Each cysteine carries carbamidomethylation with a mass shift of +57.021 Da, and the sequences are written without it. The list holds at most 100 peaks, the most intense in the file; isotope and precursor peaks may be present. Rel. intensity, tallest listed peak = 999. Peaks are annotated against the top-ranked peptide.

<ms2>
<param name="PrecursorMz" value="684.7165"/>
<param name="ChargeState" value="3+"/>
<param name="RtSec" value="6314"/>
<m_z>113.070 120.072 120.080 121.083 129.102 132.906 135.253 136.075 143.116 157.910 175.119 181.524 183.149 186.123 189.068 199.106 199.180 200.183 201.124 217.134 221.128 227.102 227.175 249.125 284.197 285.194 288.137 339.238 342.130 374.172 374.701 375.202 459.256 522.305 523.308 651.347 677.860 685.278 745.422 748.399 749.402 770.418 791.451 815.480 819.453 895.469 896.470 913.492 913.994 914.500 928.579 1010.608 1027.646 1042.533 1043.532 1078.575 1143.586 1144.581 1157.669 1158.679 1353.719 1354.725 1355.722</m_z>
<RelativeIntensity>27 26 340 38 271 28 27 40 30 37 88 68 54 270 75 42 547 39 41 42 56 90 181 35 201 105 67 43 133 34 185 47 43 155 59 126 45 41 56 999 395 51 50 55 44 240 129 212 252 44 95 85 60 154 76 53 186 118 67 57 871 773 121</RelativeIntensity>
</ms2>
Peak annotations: 748.399 is y6; 1353.719 is y11; 1354.725 is y11 M+1; 199.180 is a2; 749.402 is y6 M+1; 120.080 is imm. F; 186.123 is int. GK; 913.994 is y16++ M+1; 895.469 is y7; 913.492 is y16++; 284.197 is b3; 1143.586 is y9; 374.701 is y6++; 227.175 is b2; 522.305 is y4; 1042.533 is y8; 896.470 is y7 M+1; 651.347 is y5; 1355.722 is y11 M+2; 1144.581 is y9 M+1; 285.194 is int. VGK; 227.102 is int. PE; 175.119 is y1; 1010.608 is b10; 1043.532 is y8 M+1; 189.068 is int. GM; 288.137 is int. GMV; 1157.669 is b11; 523.308 is y4 M+1; 1158.679 is b11 M+1; 221.128 is int. TF-CO; 375.202 is y6++ M+1; 914.500 is y16++ M+2; 819.453 is y14++; 339.238 is int. KPI; 199.106 is int. PE-CO; 201.124 is int. TV; 200.183 is a2 M+1; 121.083 is imm. F M+1; 249.125 is int. TF; 374.172 is int. FPE
Candidate: LLGMVGKPITFFPEFTVR [0.99]
PTMs: none
Elemental formula: C99H154N22O23S
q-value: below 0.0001
Protein match: Dense granule protein GRA12 (TGME49_275860, S8GJ92)
Residues whose order the peaks leave open: V5-K7, P8-I9, F15-V17

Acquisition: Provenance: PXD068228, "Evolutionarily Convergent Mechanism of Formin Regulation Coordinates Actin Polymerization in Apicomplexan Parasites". The material is from Toxoplasma gondii ME49. The sample: strain: ME49; extract: in-gel tryptic digest. Protease: trypsin. The instrument in this experiment was Orbitrap Eclipse.